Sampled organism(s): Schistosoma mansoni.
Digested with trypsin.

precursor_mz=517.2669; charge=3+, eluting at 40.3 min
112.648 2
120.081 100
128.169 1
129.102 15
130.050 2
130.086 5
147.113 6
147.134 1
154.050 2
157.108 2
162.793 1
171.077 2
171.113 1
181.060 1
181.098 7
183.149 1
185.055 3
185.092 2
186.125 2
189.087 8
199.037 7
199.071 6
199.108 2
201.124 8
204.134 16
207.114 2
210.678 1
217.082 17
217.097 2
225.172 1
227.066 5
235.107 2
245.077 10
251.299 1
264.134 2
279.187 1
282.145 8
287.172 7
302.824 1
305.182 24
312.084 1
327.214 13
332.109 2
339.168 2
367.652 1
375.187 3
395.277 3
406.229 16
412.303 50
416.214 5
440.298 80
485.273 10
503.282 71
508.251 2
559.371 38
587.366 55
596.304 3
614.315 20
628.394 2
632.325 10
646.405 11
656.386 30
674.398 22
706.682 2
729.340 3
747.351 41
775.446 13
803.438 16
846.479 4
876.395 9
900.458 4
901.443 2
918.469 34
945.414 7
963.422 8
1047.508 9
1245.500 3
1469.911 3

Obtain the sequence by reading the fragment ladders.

The precursor, m/z 517.2669 with charge state 3+, has neutral mass 1548.779 Da.

For the y series, read from the C-terminus and start from water plus a proton (19.018):
y1 147.113: +128.095 = K
y2 204.134: +57.021 = G
y3 305.182: +101.048 = T
y4 406.229: +101.047 = T
y5 503.282: +97.053 = P
y6 632.325: +129.043 = E
y7 747.351: +115.026 = D
y8 876.395: +129.044 = E
y9 963.422: +87.027 = S
Last y ion to MH+: 586.36 = residues not identified by this step

b ladder as read from the N-terminus, with a proton (1.007) as the base:
b(n) 327.214: +326.207 = residues not identified by this step
b(n) 440.298: +113.084 = L/I
b(n) 587.366: +147.068 = F
b(n) 674.398: +87.032 = S
b(n) 803.438: +129.040 = E
b(n) 918.469: +115.031 = D
b(n) 1047.508: +129.039 = E

Together the steps give (326.207 Da)LFSEDEPTTGK, with each open stretch written as its mass. Mass does not tell L from I, so L stands for either.

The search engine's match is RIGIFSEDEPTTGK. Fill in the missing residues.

Gap 326.207 -> RIG (326.207)
Peptide mass: 1548.778 Da (calculated).

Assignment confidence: confident
Assigned peaks: 120.081: imm F, 129.102: y1-H2O, 130.086: y1-NH3, 147.113: y1, 171.113: int IG, 181.098: int PT-H2O, 186.125: y2-H2O, 189.087: int SE-CO, 199.071: int SE-H2O, 199.108: int PT, 204.134: y2, 207.114: int FS-CO, 217.082: int SE, 217.097: int FS-H2O, 227.066: int ED-H2O, 235.107: int FS, 245.077: int ED, 287.172: y3-H2O, 305.182: y3, 327.214: b3, 332.109: int SED, 406.229: y4, 412.303: a4, 440.298: b4, 485.273: y5-H2O, 503.282: y5, 559.371: a5, 587.366: b5, 614.315: y6-H2O, 632.325: y6, 646.405: a6, 656.386: b6-H2O, 674.398: b6, 729.340: y7-H2O, 747.351: y7, 775.446: a7, 803.438: b7, 876.395: y8, 900.458: b8-H2O, 901.443: b8-NH3, 918.469: b8, 945.414: y9-H2O, 963.422: y9, 1047.508: b9